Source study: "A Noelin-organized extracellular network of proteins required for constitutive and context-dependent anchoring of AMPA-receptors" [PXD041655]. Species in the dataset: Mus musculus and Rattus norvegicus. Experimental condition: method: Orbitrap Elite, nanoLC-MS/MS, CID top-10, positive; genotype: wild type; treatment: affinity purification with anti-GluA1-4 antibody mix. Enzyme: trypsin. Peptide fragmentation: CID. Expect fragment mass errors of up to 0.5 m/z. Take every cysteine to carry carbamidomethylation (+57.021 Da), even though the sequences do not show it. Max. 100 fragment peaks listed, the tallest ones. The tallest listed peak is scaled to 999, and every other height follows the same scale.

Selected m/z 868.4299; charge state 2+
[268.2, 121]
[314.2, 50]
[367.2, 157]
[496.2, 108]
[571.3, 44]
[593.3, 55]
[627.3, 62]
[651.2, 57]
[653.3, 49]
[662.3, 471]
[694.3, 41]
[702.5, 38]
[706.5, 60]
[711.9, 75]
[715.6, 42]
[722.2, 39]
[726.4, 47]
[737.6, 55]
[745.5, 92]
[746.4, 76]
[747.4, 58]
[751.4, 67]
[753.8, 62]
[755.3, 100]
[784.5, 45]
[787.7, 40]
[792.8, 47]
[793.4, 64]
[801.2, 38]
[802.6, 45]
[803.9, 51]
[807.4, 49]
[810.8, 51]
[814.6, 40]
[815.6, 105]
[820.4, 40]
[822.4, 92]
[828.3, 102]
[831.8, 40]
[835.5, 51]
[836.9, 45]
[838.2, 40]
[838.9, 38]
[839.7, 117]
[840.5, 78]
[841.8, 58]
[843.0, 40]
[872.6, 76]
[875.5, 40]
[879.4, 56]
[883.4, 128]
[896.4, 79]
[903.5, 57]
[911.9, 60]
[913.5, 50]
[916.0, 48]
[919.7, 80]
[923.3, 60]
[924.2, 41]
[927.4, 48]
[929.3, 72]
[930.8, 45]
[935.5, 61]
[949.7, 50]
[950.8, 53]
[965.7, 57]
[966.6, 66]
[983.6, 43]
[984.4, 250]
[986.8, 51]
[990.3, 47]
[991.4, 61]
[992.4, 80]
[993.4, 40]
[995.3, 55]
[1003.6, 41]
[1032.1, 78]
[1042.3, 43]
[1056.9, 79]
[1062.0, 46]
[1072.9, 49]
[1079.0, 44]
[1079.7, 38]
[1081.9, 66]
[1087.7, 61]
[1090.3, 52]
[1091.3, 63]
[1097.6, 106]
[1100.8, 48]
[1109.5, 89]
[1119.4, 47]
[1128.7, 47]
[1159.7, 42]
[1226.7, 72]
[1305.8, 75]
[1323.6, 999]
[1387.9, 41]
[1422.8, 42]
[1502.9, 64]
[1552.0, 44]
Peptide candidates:
1. (+27.99)-ALTVPELTQQMFDSK (weak, 60%)
2. ALT(+27.99)VPELTQQMFDSK (very weak, 30%)
The fragments leave the site open.
Peak labels for the leading candidate: 314.2 -> b3, 496.2 -> y4, 627.3 -> y5, 662.3 -> y11^2, 755.3 -> y6, 835.5 -> b8-H2O, 883.4 -> y7, 984.4 -> y8, 1097.6 -> y9, 1109.5 -> b10, 1323.6 -> y11, 1422.8 -> y12